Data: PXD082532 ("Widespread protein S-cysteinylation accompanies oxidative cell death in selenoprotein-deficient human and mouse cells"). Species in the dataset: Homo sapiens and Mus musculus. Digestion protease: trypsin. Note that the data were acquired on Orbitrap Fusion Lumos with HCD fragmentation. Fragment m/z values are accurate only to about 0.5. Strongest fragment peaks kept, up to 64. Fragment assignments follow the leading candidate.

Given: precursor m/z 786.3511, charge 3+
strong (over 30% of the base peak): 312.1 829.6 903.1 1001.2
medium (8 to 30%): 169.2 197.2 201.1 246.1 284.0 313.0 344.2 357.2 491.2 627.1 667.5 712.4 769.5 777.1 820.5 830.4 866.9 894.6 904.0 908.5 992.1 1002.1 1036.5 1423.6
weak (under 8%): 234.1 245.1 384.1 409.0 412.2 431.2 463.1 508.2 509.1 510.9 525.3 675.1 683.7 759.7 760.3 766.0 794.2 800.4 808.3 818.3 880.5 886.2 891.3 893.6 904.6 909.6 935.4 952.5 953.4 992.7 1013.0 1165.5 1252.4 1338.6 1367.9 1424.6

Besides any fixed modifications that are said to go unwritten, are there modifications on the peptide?
Yes, the peptide is modified: N-ethylmaleimide on C1.

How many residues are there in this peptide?
The peptide has 20 residues.

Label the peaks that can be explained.
201.1 = a1; 234.1 = y2; 357.2 = b2; 525.3 = a4; 627.1 = y11^2; 683.7 = y12^2; 712.4 = y13^2; 769.5 = b6-H2O; 777.1 = y14-H2O^2; 820.5 = y15-H2O^2; 829.6 = y15^2; 903.1 = y16^2; 908.5 = y8; 909.6 = y8 isotope; 952.5 = y17^2; 992.1 = y18-H2O^2; 1001.2 = y18^2; 1036.5 = y9; 1165.5 = y10; 1252.4 = y11; 1423.6 = y13; 1424.6 = y13 isotope

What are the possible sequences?
C[+125.0477]QPVFSFGNSEQTKDENSSK (confidence 99%)

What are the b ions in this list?
b2.

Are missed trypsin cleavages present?
It contains 1, located after K14.

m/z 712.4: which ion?
m/z 712.4 is labelled y13^2, which refers to the last 13 residues (GNSEQTKDENSSK), charge 2+.